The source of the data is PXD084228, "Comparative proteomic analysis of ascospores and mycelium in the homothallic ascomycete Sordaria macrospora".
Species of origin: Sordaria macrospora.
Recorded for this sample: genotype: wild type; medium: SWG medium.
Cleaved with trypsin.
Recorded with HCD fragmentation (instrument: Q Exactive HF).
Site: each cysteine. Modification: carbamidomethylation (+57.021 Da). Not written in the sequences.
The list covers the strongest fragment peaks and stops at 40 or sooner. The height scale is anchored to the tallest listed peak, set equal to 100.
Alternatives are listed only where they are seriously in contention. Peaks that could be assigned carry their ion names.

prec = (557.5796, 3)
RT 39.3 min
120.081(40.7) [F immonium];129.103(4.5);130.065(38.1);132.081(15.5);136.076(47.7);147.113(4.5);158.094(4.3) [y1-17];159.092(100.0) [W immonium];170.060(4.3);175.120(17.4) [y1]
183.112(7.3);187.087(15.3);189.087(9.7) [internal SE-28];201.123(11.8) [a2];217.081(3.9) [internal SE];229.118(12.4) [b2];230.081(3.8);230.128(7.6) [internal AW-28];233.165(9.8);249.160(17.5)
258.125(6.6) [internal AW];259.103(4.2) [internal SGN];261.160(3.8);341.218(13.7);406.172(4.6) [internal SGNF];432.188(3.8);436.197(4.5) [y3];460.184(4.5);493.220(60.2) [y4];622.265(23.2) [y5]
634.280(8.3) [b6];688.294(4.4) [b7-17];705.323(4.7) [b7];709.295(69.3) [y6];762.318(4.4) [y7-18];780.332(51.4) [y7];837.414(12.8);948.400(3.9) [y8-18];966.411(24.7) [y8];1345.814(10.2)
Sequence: LDSGNFAWASEGCTR (confidence 99%)
Mods: only the fixed ones
Monoisotopic mass: 1669.7155 Da
Cleavages seen: 9 of 14
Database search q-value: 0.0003
Taxon: Sordaria macrospora
Residues the ladder does not order: L1-D2, S3-F6, C13-T14